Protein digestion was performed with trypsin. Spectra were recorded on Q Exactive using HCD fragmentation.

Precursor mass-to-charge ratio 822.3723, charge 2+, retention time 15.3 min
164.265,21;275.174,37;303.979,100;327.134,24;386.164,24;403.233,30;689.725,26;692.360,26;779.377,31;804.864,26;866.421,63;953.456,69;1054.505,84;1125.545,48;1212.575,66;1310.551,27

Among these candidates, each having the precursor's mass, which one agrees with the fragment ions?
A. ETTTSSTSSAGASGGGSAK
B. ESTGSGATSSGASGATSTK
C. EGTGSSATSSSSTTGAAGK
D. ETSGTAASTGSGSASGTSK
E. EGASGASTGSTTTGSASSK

C, i.e. EGTGSSATSSSSTTGAAGK. Matches among the b and y ions: 0 for A, 5 for B, 8 for C, 0 for D and 0 for E.

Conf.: 0.99
Identified fragments:
275.174 y(3)
327.134 b(4)-H2O
403.233 y(5)
692.360 y(8)
866.421 y(10)
953.456 y(11)
1054.505 y(12)
1125.545 y(13)
1212.575 y(14)